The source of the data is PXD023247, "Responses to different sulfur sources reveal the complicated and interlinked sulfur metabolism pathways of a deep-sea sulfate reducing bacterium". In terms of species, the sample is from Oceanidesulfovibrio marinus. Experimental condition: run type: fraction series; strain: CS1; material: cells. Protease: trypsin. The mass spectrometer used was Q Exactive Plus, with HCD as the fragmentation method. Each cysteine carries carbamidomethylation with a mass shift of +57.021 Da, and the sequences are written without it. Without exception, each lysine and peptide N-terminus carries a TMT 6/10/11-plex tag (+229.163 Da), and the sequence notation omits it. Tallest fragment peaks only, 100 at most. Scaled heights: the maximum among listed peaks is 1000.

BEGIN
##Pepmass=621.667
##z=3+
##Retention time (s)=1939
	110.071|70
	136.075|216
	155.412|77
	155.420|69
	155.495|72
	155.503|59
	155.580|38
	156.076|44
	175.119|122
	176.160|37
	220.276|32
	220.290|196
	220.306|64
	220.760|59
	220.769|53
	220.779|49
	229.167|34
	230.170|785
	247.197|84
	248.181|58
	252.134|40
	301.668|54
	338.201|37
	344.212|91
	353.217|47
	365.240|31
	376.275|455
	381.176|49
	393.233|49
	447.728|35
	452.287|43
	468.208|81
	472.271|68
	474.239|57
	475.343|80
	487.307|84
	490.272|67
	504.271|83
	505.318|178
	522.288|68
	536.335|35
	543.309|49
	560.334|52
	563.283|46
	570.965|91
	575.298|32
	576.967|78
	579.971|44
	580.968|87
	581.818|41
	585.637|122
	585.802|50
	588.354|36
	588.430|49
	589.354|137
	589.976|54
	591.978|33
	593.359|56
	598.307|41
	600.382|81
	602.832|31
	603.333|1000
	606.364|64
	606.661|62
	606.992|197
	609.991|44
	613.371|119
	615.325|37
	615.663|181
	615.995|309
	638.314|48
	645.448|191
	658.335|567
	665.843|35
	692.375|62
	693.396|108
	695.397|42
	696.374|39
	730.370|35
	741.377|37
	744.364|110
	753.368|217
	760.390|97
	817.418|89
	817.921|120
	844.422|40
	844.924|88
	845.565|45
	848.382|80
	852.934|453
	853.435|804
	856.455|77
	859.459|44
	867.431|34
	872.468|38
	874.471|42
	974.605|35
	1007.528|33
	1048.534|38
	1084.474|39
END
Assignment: none found
Measured neutral mass: 1861.979 Da